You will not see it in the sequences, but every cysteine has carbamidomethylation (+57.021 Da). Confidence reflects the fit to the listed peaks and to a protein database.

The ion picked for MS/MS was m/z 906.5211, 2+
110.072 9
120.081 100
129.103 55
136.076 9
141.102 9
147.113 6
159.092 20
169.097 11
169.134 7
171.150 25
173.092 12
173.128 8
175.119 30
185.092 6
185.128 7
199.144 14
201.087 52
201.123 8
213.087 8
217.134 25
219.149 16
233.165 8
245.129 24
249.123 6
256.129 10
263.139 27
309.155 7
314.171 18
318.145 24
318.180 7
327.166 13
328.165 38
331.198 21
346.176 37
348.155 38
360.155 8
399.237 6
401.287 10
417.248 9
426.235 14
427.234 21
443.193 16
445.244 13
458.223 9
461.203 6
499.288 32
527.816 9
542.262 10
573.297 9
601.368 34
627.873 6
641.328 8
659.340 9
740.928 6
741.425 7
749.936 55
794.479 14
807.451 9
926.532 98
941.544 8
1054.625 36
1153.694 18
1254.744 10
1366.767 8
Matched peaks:
* 175.119 = y1
* 401.287 = y3
* 601.368 = y5
* 926.532 = y8
* 1054.625 = y9
* 527.816 = y9++
* 1153.694 = y10
* 1254.744 = y11
* 627.873 = y11++
* 749.936 = y13++
* 807.451 = y14++
* 199.144 = b2
* 314.171 = b3
* 659.340 = b6
* 740.928 = y13-H2O++
* 741.425 = y13-NH3++
* 641.328 = b6-H2O
* 171.150 = a2
* 173.092 = AE-CO internal
* 173.128 = TV-CO internal
* 185.092 = DP-CO internal
* 201.087 = AE internal
* 201.123 = TV internal
* 213.087 = DP internal
* 217.134 = PF-CO internal
* 245.129 = PF internal
* 249.123 = FT internal
* 328.165 = PFT-H2O internal
* 346.176 = PFT internal
* 360.155 = DPF internal
* 445.244 = PFTV internal
* 461.203 = DPFT internal
* 120.081 = immonium F
Peptide candidates:
  VVDPFTVKPIDAELLR	very strong, 99%
Modified residues: none | Theoretical neutral mass: 1811.0193 Da | Precursor error: +4.6 ppm | Matched intensity: 62% | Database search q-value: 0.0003 | Precursor neutral mass: 1811.028 Da | Residues the ladder does not order: P4-F5, P9-D11, A12-E13

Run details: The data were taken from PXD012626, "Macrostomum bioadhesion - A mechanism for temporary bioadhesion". The sample was sourced from Macrostomum lignano. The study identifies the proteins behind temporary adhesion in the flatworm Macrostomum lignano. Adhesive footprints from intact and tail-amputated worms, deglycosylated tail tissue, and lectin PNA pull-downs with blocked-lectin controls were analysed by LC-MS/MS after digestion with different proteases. The proteins underwent trypsin digestion. Acquisition details: instrument Q Exactive, fragmentation HCD.